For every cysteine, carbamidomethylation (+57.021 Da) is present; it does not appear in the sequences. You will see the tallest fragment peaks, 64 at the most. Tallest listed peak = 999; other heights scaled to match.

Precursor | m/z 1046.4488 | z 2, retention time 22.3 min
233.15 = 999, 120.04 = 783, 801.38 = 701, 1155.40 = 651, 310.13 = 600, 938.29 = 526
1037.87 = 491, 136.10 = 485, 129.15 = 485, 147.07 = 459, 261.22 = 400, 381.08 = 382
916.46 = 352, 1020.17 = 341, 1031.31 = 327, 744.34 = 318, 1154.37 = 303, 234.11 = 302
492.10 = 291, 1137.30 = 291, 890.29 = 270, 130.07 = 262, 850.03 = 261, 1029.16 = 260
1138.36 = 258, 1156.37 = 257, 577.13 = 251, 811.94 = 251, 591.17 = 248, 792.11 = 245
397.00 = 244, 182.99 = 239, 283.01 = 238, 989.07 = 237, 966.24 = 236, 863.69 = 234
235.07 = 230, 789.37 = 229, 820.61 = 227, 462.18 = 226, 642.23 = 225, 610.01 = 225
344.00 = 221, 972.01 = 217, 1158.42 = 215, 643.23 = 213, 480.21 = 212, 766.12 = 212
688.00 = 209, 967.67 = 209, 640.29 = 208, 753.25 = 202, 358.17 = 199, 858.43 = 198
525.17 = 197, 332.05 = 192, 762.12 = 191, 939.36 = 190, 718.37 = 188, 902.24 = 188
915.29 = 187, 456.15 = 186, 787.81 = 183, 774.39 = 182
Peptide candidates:
- FIDDDSFDAQHYEQAYK: very strong
Modifications: none | Elemental formula: C94H126N22O33 | Monoisotopic mass: 2090.8858 Da | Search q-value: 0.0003 | Source protein: Transcription initiation factor TFIID subunit 5 (Taf5, P49846) | Order taken from the database: F1-I2, D3-Q10, Y12-Q14
Peak annotations:
233.15 → a2+
801.38 → y6+
310.13 → y2+
938.29 → y7+
136.10 → imm(Y)
129.15 → y1-H2O+
147.07 → y1+
261.22 → b2+
381.08 → y3+
916.46 → y15++
1154.37 → b10+
492.10 → y4-NH3+
1137.30 → y9+ or b10-NH3+
358.17 → b3-H2O+
939.36 → y7+ M+1

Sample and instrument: The study covers Drosophila melanogaster and Homo sapiens. Conditions of this sample: strain: S2. Proteolysis: trypsin. Which instrument? Orbitrap Fusion. Fragments were measured at unit resolution, so match them within 0.5 m/z.